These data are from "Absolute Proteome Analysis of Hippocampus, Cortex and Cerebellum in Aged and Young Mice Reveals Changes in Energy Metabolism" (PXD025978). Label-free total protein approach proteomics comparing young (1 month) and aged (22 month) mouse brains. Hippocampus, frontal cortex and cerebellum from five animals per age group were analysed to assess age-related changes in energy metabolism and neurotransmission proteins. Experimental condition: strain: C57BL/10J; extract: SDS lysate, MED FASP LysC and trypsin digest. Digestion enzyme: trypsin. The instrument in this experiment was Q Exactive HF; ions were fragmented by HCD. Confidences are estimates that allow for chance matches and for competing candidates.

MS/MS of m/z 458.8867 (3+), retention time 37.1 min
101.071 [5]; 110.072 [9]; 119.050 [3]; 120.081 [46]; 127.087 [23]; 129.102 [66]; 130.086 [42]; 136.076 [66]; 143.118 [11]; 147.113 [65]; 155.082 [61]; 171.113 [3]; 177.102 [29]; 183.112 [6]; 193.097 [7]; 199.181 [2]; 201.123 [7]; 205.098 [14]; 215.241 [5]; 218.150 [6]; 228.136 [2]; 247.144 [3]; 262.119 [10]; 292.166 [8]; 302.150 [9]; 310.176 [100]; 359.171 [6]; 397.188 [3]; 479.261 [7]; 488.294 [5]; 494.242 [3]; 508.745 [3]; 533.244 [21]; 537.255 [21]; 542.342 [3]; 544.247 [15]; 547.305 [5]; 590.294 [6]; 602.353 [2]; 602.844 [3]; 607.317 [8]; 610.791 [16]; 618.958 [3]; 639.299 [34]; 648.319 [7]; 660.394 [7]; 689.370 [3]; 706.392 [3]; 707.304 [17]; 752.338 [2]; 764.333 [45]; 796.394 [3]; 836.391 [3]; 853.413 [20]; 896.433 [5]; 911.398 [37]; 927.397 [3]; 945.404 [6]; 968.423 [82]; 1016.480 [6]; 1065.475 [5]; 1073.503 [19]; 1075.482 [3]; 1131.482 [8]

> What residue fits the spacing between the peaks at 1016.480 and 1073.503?
Observed 57.023, residue mass 57.021, matched to glycine (G).

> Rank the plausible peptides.
PGFGYGGRASDYK
Probability: 0.99

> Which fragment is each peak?
147.113 is y1 +K | 310.176 is y2 +Y | 796.394 is y7 | 853.413 is y8 +G | 1016.480 is y9 +Y | 508.745 is y9^2 | 1073.503 is y10 +G | 537.255 is y10^2 | 610.791 is y11^2 +F | 639.299 is y12^2 +G | 155.082 is b2 +PG | 302.150 is b3 +F | 359.171 is b4 +G | 1065.475 is b11 | 533.244 is b11^2 | 129.102 is y1-H2O | 130.086 is y1-NH3 | 292.166 is y2-H2O | 836.391 is y8-NH3 | 127.087 is a2 | 177.102 is internal-GF-CO | 205.098 is internal-GF | 262.119 is internal-GFG | 120.081 is immonium F | 136.076 is immonium Y

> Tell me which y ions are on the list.
y1, y2, y7, y8, y9, y10, y11 and y12.